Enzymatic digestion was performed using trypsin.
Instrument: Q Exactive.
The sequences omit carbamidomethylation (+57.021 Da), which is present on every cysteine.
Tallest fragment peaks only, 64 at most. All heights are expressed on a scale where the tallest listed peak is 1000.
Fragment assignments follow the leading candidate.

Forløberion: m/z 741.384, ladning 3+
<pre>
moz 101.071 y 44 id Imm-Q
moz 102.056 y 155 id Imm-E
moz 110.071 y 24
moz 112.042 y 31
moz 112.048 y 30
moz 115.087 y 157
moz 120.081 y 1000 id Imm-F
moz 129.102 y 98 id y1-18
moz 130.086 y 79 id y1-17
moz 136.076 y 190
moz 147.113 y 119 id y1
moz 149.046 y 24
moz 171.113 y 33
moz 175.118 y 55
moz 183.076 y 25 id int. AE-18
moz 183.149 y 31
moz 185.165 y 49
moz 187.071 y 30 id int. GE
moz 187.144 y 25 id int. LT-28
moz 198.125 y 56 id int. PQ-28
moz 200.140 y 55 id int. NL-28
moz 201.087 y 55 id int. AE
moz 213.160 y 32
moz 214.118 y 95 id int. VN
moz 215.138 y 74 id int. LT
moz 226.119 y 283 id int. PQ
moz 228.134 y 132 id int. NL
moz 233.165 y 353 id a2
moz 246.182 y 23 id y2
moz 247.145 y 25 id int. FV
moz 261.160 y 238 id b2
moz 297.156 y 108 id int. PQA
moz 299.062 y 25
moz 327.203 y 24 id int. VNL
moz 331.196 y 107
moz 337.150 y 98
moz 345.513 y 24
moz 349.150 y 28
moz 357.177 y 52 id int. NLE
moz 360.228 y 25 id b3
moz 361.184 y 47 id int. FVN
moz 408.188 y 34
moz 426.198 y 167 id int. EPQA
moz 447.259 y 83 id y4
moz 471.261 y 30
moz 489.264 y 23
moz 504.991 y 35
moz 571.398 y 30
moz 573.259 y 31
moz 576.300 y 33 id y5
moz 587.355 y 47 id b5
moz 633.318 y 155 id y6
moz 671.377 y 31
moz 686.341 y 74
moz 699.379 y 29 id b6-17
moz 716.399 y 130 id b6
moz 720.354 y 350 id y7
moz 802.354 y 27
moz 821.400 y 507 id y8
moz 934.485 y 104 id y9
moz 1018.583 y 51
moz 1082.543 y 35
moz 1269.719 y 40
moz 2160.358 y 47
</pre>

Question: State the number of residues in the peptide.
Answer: Number of residues: 20.

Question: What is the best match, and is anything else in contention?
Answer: LFVNLEPQAEFLTSGENSVK, probability 0.99

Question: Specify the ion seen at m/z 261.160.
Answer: Identity of m/z 261.160: b2 - the first 2 residues (LF), charge 1+.